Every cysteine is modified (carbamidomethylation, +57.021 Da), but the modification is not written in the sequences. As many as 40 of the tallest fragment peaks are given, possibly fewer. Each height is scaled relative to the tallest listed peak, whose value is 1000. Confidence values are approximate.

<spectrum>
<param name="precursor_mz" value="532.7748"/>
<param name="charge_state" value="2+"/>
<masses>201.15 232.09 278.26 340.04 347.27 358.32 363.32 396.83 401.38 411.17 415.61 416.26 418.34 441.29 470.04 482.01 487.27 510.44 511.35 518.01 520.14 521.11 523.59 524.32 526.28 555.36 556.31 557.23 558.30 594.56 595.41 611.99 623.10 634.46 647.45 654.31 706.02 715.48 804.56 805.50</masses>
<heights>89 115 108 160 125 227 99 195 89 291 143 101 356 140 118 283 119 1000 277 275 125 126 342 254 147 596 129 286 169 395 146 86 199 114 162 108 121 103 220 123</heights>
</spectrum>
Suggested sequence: (pyro)-QVEAVHATAR
Conf.: 99%
PTMs: cyclisation to pyroglutamate on the N-terminus | Explained intensity: 45% | Backbone bonds with an ion: 5 of 9 | Source protein: O-fucosyltransferase family protein (CHLRE_18g749047v5, A0A2K3CNJ2) | Residues: 313-322 | Observed mass: 1063.535 Da
Peak labels: y5++ = 278.26 | b3 = 340.04 | y3 = 347.27 | y7++ = 363.32 | b4 = 411.17 | y4 = 418.34 | b5 = 510.44 | b5 M+1 = 511.35 | precursor-H2O++ = 523.59 | y5 = 555.36 | y5 M+1 = 556.31 | b6 = 647.45 | y6 = 654.31

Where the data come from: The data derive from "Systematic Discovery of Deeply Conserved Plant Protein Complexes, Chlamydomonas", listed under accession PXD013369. The biological source of the sample is Chlamydomonas reinhardtii. Sample details: run type: fraction series; strain: UTEX 2337 (cell wall-less); material: whole cells; extract: nuclear extract (CelLytic PN kit); method: size exclusion fractionation (BioSep-SEC-s4000), Orbitrap Fusion; fraction: 34. The digestion used trypsin. MS2 resolution: low (0.5 m/z tolerance).